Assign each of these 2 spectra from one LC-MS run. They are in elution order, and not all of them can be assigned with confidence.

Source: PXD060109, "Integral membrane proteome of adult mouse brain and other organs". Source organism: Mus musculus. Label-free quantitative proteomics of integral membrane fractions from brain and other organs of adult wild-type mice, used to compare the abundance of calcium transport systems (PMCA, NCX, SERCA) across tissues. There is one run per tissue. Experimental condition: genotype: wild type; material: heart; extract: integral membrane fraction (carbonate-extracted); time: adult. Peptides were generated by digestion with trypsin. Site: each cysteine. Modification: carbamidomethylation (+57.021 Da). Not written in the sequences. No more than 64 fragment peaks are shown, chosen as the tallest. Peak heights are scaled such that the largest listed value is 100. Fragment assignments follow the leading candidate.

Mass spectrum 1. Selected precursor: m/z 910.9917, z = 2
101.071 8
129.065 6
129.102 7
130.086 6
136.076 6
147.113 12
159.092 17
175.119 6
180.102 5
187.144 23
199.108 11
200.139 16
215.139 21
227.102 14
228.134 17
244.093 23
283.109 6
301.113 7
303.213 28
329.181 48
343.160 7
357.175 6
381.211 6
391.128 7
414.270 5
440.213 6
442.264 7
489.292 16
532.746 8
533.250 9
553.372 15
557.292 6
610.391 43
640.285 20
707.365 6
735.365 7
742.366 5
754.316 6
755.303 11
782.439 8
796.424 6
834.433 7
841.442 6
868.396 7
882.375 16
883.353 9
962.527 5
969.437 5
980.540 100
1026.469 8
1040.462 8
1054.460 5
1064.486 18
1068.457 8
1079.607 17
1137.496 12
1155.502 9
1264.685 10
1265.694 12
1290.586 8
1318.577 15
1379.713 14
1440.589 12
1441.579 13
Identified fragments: nothing assigned
Leading candidate: unknown

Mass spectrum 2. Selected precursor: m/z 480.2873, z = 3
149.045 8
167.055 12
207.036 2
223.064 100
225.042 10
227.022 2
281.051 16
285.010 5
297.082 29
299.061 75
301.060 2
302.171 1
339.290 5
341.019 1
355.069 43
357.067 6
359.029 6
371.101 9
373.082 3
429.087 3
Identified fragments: nothing assigned
Leading candidate: not identified